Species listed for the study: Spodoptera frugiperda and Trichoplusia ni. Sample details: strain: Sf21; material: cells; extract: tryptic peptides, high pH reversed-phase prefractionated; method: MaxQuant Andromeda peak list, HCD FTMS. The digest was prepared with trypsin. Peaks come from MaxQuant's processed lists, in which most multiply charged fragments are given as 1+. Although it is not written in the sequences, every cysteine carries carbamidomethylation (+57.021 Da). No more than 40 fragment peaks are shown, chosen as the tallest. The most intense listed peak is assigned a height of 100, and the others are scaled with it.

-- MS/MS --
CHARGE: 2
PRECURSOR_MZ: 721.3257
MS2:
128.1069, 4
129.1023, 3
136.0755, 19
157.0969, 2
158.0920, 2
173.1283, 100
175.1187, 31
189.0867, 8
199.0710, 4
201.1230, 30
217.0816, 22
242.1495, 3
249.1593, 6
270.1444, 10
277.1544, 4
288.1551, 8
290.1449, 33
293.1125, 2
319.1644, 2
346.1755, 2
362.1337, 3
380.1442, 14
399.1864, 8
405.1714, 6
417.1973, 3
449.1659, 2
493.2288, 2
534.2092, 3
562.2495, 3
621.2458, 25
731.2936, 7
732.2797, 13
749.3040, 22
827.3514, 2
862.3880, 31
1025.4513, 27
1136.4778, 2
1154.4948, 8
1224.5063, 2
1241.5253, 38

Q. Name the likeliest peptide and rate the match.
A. SISEYLQSEDDR (confidence 99%)

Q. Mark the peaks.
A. 173.1283 is a_2, 1241.5253 is y_10, 290.1449 is y_2, 175.1187 is y_1, 862.3880 is y_7, 201.1230 is b_2, 1025.4513 is y_8, 621.2458 is y_5, 749.3040 is y_6, 217.0816 is int(SE), 136.0755 is immonium Y, 380.1442 is int(SEY), 732.2797 is y_6-NH3, 270.1444 is b_3-H2O, 1154.4948 is y_9, 399.1864 is b_4-H2O, 189.0867 is int(SE-CO), 288.1551 is b_3, 731.2936 is y_6-H2O, 249.1593 is int(YL-CO), 405.1714 is y_3, 199.0710 is int(SE-H2O), 277.1544 is int(YL), 417.1973 is b_4, 362.1337 is int(SEY-H2O), 534.2092 is y_4, 242.1495 is int(LQ), 562.2495 is b_5-H2O, 1224.5063 is y_10-NH3, 158.0920 is y_1-NH3, 293.1125 is int(EY), 493.2288 is int(ISEY), 1136.4778 is y_9-H2O